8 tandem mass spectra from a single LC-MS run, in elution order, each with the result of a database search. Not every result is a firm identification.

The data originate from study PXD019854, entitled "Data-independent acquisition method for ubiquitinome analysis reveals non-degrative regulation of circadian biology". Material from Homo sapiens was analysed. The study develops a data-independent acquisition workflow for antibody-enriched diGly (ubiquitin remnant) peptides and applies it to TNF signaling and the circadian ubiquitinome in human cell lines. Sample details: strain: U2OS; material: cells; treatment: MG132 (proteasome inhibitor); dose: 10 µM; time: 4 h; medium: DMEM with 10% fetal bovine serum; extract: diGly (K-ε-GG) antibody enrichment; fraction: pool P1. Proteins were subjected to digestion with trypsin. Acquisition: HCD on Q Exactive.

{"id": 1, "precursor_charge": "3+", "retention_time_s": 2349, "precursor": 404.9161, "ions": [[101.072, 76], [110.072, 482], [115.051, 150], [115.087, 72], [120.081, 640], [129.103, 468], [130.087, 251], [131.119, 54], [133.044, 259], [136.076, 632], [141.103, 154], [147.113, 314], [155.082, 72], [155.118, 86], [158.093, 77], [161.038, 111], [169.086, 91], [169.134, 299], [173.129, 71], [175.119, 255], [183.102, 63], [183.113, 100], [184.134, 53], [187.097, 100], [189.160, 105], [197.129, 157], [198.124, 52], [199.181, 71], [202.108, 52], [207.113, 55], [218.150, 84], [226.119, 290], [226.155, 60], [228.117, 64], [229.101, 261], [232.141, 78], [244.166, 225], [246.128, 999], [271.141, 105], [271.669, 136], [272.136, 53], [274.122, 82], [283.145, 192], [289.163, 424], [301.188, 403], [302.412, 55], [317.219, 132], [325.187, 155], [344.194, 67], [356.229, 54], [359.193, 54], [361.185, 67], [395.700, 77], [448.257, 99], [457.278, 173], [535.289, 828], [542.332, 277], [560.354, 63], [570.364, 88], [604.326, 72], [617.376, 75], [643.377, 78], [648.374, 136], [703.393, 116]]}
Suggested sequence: TK(+114.04)LITPQVAK
Probability: 90%
Modified residues: a diglycine remnant of ubiquitin on K2 | Calculated monoisotopic mass: 1211.7238 Da | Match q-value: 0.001 | Protein match: Protein PAT1 homolog 1 (PATL1, Q86TB9) | Protein's organism: Homo sapiens
Peak assignments: 101.072: Imm-Q | 129.103: y1-H2O | 130.087: y1-NH3 | 147.113: y1 | 218.150: y2 | 271.669: y5 2+ | 317.219: y3 | 344.194: b2 | 457.278: b3 | 542.332: y5 | 570.364: b4 | 643.377: y6

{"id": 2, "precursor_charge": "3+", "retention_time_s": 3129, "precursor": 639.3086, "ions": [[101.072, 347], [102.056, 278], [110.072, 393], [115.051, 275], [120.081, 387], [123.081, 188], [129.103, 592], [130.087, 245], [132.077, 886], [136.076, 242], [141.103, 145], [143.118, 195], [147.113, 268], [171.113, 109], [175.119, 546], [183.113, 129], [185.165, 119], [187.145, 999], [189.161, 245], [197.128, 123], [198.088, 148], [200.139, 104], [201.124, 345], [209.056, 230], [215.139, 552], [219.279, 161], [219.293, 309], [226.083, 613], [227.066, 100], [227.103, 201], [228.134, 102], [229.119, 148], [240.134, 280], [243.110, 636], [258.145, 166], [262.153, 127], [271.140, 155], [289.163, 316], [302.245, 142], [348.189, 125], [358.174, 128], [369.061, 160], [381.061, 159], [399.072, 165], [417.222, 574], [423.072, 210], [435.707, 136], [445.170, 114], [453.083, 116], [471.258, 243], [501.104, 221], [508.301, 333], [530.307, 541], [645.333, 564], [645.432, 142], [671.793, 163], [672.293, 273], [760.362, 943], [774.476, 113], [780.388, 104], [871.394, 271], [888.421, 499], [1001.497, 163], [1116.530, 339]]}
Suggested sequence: NQSDLK(+114.04)DLQDDIQNR
Probability: 99%
Modified residues: a diglycine remnant of ubiquitin on K6 | Calculated monoisotopic mass: 1914.9031 Da | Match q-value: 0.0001 | Protein match: Microtubule-actin cross-linking factor 1, isoforms 1/2/3/4/5 (MACF1, Q9UPN3) | Protein's organism: Homo sapiens
Peak assignments: 101.072: Imm-Q | 175.119: y1 | 226.083: b2-NH3 | 243.110: b2 | 289.163: y2 | 417.222: y3 | 435.707: y7-H2O 2+ | 445.170: b4 | 471.258: int(DLK(+114.04)) | 530.307: y4 | 645.333: y5 | 760.362: y6 | 888.421: y7 | 1001.497: y8 | 1116.530: y9

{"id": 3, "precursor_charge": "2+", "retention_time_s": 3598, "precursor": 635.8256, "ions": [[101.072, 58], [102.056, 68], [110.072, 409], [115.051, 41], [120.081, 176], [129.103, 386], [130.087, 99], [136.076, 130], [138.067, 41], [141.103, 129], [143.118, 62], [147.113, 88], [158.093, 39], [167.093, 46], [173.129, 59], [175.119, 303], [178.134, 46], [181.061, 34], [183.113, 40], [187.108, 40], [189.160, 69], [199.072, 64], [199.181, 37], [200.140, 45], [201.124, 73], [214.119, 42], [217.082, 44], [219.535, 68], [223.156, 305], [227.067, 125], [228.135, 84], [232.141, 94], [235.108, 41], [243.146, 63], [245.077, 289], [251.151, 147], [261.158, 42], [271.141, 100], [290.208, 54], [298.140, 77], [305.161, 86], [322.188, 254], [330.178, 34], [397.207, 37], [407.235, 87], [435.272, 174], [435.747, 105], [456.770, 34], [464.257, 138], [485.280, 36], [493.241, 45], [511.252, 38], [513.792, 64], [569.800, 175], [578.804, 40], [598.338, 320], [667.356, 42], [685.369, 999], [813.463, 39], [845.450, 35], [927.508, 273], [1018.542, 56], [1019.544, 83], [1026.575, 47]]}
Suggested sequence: EDVK(+114.04)SYLFR
Probability: 99%
Modified residues: a diglycine remnant of ubiquitin on K4 | Calculated monoisotopic mass: 1269.6354 Da | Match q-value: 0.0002 | Protein match: Excitatory amino acid transporter 1 (SLC1A3, P43003) | Protein's organism: Homo sapiens
Peak assignments: 102.056: a1 | 120.081: Imm-F | 136.076: Imm-Y | 158.093: y1-NH3 | 175.119: y1 | 217.082: a2 | 227.067: b2-H2O | 245.077: b2 | 305.161: y2-NH3 | 322.188: y2 | 330.178: int(K(+114.04)S) | 435.272: y3 | 464.257: y6 2+ | 493.241: int(K(+114.04)SY) | 513.792: y7 2+ | 598.338: y4 | 667.356: y5-H2O | 685.369: y5 | 927.508: y6 | 1026.575: y7

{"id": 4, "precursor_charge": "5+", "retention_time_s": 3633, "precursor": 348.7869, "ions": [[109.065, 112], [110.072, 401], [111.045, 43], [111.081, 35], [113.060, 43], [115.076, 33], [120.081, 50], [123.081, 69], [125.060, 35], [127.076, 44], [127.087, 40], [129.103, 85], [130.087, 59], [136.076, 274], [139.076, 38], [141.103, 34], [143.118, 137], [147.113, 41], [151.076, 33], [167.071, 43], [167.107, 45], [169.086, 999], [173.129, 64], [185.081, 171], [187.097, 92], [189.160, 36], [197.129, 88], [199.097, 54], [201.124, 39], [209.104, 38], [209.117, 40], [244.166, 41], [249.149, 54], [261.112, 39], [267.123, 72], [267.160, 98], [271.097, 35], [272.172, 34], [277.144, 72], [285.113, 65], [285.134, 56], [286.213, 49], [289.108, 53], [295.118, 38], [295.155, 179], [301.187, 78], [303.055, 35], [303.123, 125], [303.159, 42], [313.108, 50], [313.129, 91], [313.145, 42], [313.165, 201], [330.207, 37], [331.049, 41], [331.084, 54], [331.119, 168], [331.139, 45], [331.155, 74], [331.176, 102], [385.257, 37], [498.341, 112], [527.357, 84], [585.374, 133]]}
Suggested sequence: QLAHIYHYYIHGPK
Probability: 60%
Peak assignments: 110.072: Imm-H | 129.103: y1-H2O | 130.087: y1-NH3 | 136.076: Imm-Y | 147.113: y1 | 244.166: y2 | 301.187: y3

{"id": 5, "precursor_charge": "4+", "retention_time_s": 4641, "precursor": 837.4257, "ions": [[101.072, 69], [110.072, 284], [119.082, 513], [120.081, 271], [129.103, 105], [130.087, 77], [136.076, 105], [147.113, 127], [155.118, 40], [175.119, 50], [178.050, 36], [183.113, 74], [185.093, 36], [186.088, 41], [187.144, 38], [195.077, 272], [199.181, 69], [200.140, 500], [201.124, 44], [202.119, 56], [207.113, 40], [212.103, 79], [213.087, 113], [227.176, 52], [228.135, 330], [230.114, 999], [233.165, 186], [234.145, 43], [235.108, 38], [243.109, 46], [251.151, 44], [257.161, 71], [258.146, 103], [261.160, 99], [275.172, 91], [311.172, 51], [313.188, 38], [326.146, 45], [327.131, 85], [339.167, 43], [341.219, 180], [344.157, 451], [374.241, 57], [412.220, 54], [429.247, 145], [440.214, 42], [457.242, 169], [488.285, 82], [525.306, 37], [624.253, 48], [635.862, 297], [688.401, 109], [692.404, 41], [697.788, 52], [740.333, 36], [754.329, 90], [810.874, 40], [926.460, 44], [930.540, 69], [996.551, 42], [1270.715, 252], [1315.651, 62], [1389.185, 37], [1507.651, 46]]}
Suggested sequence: TQNILFSTDYETHEFHLPSGVK(+114.04)SLNVQK
Probability: 90%
Modified residues: a diglycine remnant of ubiquitin on K22 | Calculated monoisotopic mass: 3345.6630 Da | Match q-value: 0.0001 | Protein match: Beta-sarcoglycan (SGCB, Q16585) | Protein's organism: Homo sapiens
Peak assignments: 101.072: Imm-Q | 110.072: Imm-H | 120.081: Imm-F | 129.103: y1-H2O | 130.087: y1-NH3 | 136.076: Imm-Y | 147.113: y1 | 183.113: int(SL-H2O) | 185.093: int(PS) | 199.181: int(IL-CO) | 200.140: int(NI-CO) | 201.124: int(SL) | 202.119: a2 | 207.113: int(FS-CO) | 212.103: b2-H2O | 213.087: b2-NH3 | 227.176: int(IL) | 228.135: int(NI) | 230.114: b2 | 233.165: int(LF-CO) | 235.108: int(FS) | 243.109: int(QN) | 251.151: int(HL) | 257.161: y2-H2O | 258.146: y2-NH3 | 261.160: int(LF) | 275.172: y2 | 326.146: b3-H2O | 327.131: b3-NH3 | 341.219: int(NIL) | 344.157: b3 | 374.241: y3 | 429.247: a4 | 440.214: b4-NH3 | 457.242: b4 | 488.285: y4 | 635.862: y11 2+ | 688.401: y6 | 692.404: y12 2+ | 926.460: y23 3+ | 930.540: y7 | 1270.715: y11 | 1315.651: y22 2+ | 1389.185: y23 2+

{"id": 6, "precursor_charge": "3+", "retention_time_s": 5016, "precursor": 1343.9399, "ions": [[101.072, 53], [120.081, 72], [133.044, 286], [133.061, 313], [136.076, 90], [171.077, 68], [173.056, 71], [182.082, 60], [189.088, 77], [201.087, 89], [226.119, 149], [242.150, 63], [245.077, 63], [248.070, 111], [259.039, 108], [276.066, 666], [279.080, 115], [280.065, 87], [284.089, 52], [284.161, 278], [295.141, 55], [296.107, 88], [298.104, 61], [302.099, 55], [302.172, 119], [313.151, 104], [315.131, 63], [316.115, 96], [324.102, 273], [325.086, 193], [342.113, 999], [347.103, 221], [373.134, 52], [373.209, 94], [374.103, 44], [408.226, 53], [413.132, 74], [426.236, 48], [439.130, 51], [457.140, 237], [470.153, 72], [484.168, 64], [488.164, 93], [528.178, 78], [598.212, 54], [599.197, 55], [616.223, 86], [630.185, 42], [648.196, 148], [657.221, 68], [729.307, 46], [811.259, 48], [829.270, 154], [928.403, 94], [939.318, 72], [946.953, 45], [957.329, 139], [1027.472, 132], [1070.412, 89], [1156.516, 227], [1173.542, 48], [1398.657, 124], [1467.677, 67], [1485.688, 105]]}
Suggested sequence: STLAESSDHVEK(+114.04)SPQSLLQDM(+15.99)LATGGFLQGDEADC(+57.02)Y
Probability: 90%
Modified residues: a diglycine remnant of ubiquitin on K12, oxidation on M21 and carbamidomethylation on C35 | Calculated monoisotopic mass: 4028.7892 Da | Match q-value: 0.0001 | Protein match: Integrator complex assembly factor BRAT1 (BRAT1, Q6PJG6) | Protein's organism: Homo sapiens
Peak assignments: 101.072: Imm-Q | 120.081: Imm-F | 133.044: Imm-C(cam) | 136.076: Imm-Y | 171.077: b2-H2O | 173.056: int(GD) | 182.082: y1 | 189.088: b2 | 201.087: int(AE) | 226.119: int(PQ) | 242.150: int(LQ) | 245.077: int(DE) | 248.070: int(DC(+57.02)-CO) | 276.066: int(DC(+57.02)) | 284.089: int(GDE-H2O) | 284.161: b3-H2O | 295.141: int(SPQ-H2O) | 298.104: int(DEA-H2O) | 302.099: int(GDE) | 302.172: b3 | 313.151: int(SPQ) | 316.115: int(DEA) | 324.102: y2-H2O | 342.113: y2 | 347.103: int(ADC(+57.02)) | 373.134: int(GDEA) | 373.209: b4 | 426.236: int(PQSL) | 439.130: y3-H2O | 457.140: y3 | 528.178: y4 | 657.221: y5 | 811.259: y7-H2O | 829.270: y7 | 928.403: b9 | 939.318: y8-H2O | 946.953: b17-H2O 2+ | 957.329: y8 | 1027.472: b10 | 1070.412: y9 | 1156.516: b11 | 1398.657: b12 | 1467.677: b13-H2O | 1485.688: b13

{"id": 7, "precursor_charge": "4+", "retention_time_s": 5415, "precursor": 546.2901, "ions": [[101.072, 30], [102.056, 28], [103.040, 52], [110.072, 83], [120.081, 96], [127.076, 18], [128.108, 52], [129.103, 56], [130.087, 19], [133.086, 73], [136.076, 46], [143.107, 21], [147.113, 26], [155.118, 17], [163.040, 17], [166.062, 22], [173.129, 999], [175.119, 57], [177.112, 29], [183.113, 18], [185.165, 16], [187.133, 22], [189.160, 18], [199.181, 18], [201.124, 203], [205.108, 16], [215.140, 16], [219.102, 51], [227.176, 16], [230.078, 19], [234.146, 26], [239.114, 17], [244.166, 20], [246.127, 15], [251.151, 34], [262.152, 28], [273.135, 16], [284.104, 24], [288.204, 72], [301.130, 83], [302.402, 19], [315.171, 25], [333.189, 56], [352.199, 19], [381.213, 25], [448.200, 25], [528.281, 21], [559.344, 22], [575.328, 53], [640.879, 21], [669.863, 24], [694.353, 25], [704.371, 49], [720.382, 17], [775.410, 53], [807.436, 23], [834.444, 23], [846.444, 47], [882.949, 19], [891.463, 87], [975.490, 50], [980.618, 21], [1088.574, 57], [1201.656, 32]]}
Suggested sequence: SITVNDLTHLLEAAEK(+114.04)ASR
Probability: 90%
Modified residues: a diglycine remnant of ubiquitin on K16 | Calculated monoisotopic mass: 2181.1390 Da | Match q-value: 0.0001 | Protein match: Sterile alpha motif domain-containing protein 9-like (SAMD9L, Q8IVG5) | Protein's organism: Homo sapiens
Peak assignments: 102.056: Imm-E | 110.072: Imm-H | 173.129: a2 | 175.119: y1 | 183.113: b2-H2O | 199.181: int(LL-CO) | 201.124: b2 | 215.140: int(IT) | 227.176: int(LL) | 230.078: int(ND) | 239.114: int(TH) | 251.151: int(HL) | 262.152: y2 | 333.189: y3 | 352.199: int(LTH) | 575.328: y4 | 669.863: y11 2+ | 704.371: y5 | 720.382: y12 2+ | 775.410: y6 | 834.444: y14 2+ | 846.444: y7 | 882.949: y15-NH3 2+ | 891.463: y15 2+ | 975.490: y8 | 1088.574: y9 | 1201.656: y10

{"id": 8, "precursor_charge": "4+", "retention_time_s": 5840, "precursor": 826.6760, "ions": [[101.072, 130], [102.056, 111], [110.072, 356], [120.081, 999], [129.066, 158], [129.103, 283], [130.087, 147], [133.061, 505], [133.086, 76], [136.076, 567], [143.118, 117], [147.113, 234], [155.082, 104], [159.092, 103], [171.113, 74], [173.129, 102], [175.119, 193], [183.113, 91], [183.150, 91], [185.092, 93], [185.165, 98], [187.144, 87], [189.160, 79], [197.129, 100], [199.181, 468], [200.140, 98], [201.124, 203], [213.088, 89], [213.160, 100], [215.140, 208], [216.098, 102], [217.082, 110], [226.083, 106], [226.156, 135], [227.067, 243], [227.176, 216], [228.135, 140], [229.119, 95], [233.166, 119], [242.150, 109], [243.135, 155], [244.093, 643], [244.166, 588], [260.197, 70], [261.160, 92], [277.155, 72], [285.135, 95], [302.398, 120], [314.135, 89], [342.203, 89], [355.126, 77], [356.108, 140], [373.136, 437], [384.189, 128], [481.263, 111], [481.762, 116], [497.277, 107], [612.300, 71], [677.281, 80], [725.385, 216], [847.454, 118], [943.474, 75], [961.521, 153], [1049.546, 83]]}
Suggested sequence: IIDPSAQISPTDSEFIIELNC(+57.02)LTDEK(+114.04)LK
Probability: 60%
Peak assignments: 101.072: Imm-Q | 102.056: Imm-E | 120.081: Imm-F | 129.103: y1-H2O | 130.087: y1-NH3 | 147.113: y1 | 199.181: a2 | 227.176: b2 | 260.197: y2 | 314.135: int(PTD) | 342.203: b3 | 384.189: int(PSAQ) | 677.281: int(PTDSEF) | 725.385: b7 | 847.454: y6